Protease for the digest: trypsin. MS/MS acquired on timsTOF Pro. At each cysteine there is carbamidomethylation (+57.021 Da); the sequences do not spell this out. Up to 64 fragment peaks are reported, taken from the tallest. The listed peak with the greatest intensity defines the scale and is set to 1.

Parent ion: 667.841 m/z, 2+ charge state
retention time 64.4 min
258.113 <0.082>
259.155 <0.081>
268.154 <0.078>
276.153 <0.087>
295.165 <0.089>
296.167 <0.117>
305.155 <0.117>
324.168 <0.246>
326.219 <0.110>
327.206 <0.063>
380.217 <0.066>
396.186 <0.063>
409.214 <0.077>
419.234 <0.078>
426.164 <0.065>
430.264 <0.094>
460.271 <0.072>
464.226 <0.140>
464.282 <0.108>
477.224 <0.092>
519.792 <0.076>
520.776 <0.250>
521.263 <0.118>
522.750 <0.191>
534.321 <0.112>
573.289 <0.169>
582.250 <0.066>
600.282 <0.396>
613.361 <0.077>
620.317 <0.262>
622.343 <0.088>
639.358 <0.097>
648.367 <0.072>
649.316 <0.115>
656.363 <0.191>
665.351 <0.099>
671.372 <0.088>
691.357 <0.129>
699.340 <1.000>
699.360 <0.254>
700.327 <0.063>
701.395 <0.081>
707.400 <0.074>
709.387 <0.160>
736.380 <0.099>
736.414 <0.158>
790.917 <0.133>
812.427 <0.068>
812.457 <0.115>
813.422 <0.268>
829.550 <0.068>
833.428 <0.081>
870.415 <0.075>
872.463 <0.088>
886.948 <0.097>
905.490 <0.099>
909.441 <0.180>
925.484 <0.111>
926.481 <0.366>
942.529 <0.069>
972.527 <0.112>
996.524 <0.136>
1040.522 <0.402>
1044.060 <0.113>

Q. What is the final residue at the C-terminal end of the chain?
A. Tyrosine [Y].

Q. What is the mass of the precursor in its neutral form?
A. Subtract 1.00728 from the m/z and multiply the result by 2: 1333.667 Da.

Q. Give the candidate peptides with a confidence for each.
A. YIAN(+0.98)HVLNNLY
How sure: good

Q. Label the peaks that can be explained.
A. y2 at 295.165; int. VLN at 327.206; y3 at 409.214; y9-NH3^2+ at 521.263; b5 at 600.282; b6 at 699.340; b7 at 812.427; y7 at 872.463; b8-NH3 at 909.441; b8 at 926.481; b9 at 1040.522

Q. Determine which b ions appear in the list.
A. b5, b6, b7, b8 and b9.

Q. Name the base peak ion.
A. The ion b6 accounts for m/z 699.340: the first 6 residues (YIANHV), charge 1+.

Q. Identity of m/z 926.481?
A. Assignment for m/z 926.481: b8, i.e. the first 8 residues (YIANHVLN), charge 1+.

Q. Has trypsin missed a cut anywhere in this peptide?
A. No, none.